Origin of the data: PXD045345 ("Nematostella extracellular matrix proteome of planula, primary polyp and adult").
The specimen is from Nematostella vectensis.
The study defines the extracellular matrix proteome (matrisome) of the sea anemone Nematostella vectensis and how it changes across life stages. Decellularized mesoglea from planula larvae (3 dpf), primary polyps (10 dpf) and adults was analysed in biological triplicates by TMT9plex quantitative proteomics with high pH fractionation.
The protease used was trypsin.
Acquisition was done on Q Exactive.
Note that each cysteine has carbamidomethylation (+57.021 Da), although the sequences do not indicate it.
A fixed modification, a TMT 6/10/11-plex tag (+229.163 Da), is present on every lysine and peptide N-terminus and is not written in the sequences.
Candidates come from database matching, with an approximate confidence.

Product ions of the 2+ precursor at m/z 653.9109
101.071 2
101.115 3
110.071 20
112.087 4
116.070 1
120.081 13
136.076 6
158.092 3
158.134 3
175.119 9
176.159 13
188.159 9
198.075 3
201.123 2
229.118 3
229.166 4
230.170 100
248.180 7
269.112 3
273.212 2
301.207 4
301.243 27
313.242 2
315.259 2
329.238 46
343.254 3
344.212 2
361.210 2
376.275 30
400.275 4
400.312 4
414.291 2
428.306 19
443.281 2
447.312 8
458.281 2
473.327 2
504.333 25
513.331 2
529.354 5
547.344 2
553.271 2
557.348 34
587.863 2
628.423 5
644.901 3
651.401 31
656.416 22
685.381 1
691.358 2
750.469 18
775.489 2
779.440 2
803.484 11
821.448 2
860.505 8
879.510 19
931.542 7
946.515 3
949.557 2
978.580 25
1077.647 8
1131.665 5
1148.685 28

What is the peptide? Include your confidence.
VVEVFGAK
Confidence in the match: 99%
Next best: none

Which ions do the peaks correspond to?
376.28: y1, 447.31: y2, 504.33: y3, 651.40: y4, 750.47: y5, 879.51: y6, 978.58: y7, 329.24: b1, 428.31: b2, 557.35: b3, 656.42: b4, 803.48: b5, 860.51: b6, 931.54: b7, 301.24: a1, 400.31: a2, 529.35: a3, 628.42: a4, 775.49: a5, 644.90: parent-H2O²⁺, 201.12: int VE-CO, 229.12: int VE, 120.08: F immonium, 230.17: cleaved tag